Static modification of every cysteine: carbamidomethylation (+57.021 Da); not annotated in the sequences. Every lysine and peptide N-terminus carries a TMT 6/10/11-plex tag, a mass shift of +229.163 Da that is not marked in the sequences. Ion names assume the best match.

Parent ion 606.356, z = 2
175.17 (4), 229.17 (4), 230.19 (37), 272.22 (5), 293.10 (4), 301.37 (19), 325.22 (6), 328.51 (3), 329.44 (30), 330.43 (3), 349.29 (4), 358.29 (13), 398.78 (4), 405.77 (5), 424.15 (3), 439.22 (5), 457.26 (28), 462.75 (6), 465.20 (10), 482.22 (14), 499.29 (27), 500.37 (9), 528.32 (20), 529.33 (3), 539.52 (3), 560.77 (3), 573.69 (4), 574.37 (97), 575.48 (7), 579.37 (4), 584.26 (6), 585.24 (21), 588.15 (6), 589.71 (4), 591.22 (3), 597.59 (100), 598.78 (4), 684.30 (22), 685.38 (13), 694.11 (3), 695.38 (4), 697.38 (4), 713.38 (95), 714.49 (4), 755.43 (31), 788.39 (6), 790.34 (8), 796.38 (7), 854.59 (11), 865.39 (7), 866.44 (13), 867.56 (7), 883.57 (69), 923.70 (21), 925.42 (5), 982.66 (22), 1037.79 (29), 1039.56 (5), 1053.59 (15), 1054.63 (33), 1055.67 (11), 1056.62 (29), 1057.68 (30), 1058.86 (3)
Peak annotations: 175.17 = y1; 499.29 = y4; 684.30 = y6; 755.43 = y7; 883.57 = y8; 329.44 = b1; 457.26 = b2; 528.32 = b3; 585.24 = b4; 713.38 = b5; 923.70 = b7; 1037.79 = b8; 272.22 = y2-NH3; 482.22 = y4-NH3; 866.44 = y8-NH3; 439.22 = b2-H2O; 695.38 = b5-H2O; 301.37 = a1; 597.59 = precursor-H2O++; 529.33 = b3 M+1; 685.38 = y6 M+1; 714.49 = b5 M+1; 867.56 = y8-NH3 M+1
Putative peptide: VQAGQPLNR - 0.99
Modifications: only the fixed ones
Chemical formula: C49[13C]4H91N16[15N]O15
Matched intensity: 57%
Organism: Paratrimastix pyriformis

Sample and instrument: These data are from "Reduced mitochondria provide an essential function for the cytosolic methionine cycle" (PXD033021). Sample species: Paratrimastix pyriformis. Sample details: material: cells; tmt channels: differential centrifugation subcellular fractions (LOPIT). The protease here was trypsin. Acquisition: CID on Orbitrap Fusion. MS2 resolution: low (0.5 m/z tolerance).